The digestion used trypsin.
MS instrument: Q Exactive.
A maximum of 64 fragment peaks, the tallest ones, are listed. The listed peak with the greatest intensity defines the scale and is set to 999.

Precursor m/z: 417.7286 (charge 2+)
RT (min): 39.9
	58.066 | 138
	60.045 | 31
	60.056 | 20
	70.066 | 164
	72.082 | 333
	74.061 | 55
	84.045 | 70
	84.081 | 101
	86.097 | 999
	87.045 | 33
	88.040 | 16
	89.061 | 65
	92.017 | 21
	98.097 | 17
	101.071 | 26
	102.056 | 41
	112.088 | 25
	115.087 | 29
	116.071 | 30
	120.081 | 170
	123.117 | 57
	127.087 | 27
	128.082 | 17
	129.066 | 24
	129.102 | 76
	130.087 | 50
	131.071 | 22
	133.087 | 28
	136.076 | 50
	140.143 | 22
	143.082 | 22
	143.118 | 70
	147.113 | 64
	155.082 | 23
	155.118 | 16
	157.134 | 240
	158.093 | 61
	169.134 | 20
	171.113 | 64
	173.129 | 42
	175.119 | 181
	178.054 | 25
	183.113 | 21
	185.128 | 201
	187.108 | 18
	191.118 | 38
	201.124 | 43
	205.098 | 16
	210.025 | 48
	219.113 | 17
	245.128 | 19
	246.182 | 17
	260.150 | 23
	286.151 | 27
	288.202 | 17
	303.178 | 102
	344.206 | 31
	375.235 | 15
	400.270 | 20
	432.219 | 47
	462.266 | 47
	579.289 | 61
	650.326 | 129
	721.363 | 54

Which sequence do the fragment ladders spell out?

The precursor ion (m/z 417.7286, charge 2+) has a neutral mass of 833.443 Da.

y series, read from the C-terminus, beginning at water plus a proton (19.018):
y1 175.119: +156.101 = R
y2 303.178: +128.059 = Q
y3 432.219: +129.041 = E
y4 579.289: +147.070 = F
y5 650.326: +71.037 = A
y6 721.363: +71.037 = A
Remaining mass between the last y ion and MH+: 113.09 = L/I

This spectrum was matched to LAAFEQR, which has a computed mass of 833.440 Da. The mass differences alone cannot distinguish L from I.

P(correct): 0.99
Matched peaks: 86.10 [imm(L/I)] | 157.13 [a(2)] | 185.13 [b(2)] | 175.12 [y(1)] | 120.08 [imm(F)] | 650.33 [y(5)] | 303.18 [y(2)] | 84.05 [imm(E-H2O)] | 579.29 [y(4)] | 158.09 [y(1)-NH3] | 721.36 [y(6)] | 432.22 [y(3)] | 102.06 [imm(E)] | 191.12 [AF-CO internal] | 115.09 [AA-CO internal] | 286.15 [y(2)-NH3] | 101.07 [imm(Q)] | 112.09 [imm(R-NH3)] | 143.08 [AA internal] | 219.11 [AF internal]